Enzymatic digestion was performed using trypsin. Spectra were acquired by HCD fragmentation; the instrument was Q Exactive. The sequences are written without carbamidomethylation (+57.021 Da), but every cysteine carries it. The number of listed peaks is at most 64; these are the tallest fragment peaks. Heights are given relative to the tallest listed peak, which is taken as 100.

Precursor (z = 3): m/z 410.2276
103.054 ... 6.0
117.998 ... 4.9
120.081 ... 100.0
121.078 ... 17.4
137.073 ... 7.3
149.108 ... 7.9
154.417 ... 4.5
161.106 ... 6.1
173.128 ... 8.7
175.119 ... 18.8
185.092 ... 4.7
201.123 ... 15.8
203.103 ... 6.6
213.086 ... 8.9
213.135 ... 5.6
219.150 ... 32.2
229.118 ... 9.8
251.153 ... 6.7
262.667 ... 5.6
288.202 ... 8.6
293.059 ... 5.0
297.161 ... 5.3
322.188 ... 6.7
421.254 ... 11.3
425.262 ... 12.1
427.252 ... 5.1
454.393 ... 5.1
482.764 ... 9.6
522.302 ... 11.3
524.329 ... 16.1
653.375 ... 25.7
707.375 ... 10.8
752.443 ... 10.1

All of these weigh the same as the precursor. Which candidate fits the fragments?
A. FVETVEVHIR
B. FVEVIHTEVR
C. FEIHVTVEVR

Final answer: A, FVETVEVHIR.

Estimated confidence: 99%
Peak assignments:
  120.081 Imm-F
  173.128 int. TV-CO
  175.119 y1
  201.123 int. TV
  213.135 y3(2+)
  219.150 a2
  229.118 int. VE
  262.667 y4(2+)
  288.202 y2
  425.262 y3
  427.252 y7(2+)
  482.764 y8-H2O(2+)
  524.329 y4
  653.375 y5
  752.443 y6